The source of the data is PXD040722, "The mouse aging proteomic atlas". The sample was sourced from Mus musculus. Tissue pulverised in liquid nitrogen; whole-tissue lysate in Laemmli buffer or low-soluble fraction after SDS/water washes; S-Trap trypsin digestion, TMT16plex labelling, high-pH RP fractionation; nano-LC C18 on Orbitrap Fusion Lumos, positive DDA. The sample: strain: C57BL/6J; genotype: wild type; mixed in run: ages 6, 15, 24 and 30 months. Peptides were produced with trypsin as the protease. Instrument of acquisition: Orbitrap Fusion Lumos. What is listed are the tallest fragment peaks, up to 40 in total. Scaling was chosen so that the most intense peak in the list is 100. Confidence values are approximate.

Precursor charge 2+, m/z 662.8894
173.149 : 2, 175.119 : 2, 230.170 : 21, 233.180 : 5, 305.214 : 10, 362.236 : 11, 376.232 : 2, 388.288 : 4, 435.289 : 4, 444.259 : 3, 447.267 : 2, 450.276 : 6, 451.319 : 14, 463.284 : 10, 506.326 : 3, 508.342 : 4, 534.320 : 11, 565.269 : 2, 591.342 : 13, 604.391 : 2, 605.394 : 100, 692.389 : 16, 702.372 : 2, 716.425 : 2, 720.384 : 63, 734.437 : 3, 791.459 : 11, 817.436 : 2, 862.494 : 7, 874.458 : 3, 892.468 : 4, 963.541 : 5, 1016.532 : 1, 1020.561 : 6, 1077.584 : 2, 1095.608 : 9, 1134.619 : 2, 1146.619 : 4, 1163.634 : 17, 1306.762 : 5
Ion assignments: [(451.32, "y1+"), (508.34, "y2+"), (605.39, "y3+"), (734.44, "y4+"), (791.46, "y5+"), (862.49, "y6+"), (963.54, "y7+"), (362.24, "b1+"), (463.28, "b2+"), (534.32, "b3+"), (591.34, "b4+"), (720.38, "b5+"), (817.44, "b6+"), (874.46, "b7+"), (716.43, "y4-H2O+"), (702.37, "b5-H2O+"), (435.29, "a2+"), (506.33, "a3+"), (692.39, "a5+"), (305.21, "tag ion")]
Leading candidate: [+304.2071]-GTAGEPGK[+304.2071] (confidence 0.99)
Mods: a TMTpro tag on the N-terminus and a TMTpro tag on K8 | Molecular formula: C45[13C]14H99N11[15N]4O18 | Monoisotopic mass: 1323.7644 Da | Precursor error: -0.1 ppm | Protein match: Collagen alpha-1(I) chain (Col1a1, P11087) | Position in protein: 576-583